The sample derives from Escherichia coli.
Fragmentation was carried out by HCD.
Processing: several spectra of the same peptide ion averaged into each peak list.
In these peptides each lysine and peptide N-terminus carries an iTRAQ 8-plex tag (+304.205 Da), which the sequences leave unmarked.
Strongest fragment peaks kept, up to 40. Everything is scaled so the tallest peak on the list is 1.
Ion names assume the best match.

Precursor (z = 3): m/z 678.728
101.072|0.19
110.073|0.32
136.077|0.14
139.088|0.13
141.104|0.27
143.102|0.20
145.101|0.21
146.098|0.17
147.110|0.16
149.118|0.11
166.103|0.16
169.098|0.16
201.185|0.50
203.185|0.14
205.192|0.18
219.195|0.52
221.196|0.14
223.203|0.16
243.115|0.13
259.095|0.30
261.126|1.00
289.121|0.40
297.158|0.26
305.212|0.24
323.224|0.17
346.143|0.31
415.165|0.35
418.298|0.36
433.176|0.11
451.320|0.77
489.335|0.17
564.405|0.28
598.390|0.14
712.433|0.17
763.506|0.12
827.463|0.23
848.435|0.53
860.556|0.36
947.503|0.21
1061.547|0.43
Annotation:
mz,ion
101.072,Q immonium
297.158,int. PAQ
305.212,cleaved tag
418.298,b1
451.320,y1
489.335,b2
564.405,y2
763.506,y4
848.435,b5
860.556,y5
947.503,b6
1061.547,b7
Top candidate: LAEDDVNLPAQLK (confident)
Modified residues: only the fixed ones
Molecular formula: C76[13C]14H152N22[15N]2O28
Calculated monoisotopic mass: 2033.1618 Da
Cleavages seen: 9 of 12
Source protein: Phosphoenolpyruvate-dependent phosphotransferase system (ptsP, P37177)
Protein positions: 418-430
Stretches of unproven order: E3-D5, A10-Q11